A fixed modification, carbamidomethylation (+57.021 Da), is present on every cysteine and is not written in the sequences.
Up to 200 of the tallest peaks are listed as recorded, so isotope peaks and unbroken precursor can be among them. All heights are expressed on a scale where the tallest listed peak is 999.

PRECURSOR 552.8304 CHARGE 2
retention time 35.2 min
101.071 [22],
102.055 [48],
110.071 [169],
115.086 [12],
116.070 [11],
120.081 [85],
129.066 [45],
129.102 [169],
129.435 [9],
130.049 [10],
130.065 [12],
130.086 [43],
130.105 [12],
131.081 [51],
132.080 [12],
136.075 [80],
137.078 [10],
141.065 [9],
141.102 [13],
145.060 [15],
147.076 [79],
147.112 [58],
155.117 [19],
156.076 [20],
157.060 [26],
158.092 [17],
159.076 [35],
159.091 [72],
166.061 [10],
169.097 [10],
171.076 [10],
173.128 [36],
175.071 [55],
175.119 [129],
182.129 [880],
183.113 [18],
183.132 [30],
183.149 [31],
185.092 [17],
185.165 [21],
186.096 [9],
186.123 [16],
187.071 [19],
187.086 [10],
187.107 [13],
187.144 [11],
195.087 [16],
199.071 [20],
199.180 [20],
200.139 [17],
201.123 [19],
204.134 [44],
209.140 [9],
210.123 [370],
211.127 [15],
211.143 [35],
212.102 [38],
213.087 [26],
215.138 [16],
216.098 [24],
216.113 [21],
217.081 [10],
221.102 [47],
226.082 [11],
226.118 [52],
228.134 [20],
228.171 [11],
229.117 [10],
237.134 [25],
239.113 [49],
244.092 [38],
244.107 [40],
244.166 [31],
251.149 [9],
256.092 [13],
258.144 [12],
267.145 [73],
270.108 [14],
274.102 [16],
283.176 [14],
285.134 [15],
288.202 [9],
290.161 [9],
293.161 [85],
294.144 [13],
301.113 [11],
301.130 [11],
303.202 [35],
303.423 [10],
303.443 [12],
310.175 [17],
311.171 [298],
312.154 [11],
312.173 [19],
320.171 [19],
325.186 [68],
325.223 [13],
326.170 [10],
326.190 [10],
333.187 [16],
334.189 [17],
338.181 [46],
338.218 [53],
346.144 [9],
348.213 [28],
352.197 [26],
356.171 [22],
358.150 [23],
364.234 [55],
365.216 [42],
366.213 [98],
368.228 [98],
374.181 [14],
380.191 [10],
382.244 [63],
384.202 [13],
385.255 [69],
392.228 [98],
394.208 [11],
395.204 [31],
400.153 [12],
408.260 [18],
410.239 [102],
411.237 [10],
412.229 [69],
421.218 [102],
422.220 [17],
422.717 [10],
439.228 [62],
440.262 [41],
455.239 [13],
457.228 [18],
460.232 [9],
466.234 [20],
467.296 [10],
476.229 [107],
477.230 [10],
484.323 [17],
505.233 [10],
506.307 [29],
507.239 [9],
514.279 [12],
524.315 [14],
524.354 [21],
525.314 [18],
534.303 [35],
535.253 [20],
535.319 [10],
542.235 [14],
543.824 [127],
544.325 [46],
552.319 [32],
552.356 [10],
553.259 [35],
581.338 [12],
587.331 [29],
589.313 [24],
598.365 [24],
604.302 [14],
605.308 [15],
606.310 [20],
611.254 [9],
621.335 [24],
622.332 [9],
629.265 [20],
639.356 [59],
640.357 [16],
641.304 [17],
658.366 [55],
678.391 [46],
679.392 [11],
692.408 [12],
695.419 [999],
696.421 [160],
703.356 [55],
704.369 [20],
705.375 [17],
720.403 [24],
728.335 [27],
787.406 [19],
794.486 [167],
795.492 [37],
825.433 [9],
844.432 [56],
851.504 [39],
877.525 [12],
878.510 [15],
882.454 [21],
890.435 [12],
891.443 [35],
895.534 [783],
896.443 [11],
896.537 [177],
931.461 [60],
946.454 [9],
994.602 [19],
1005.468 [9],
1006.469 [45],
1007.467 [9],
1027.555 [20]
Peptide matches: none found

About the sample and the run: Protease: trypsin. Data were collected on Q Exactive HF-X.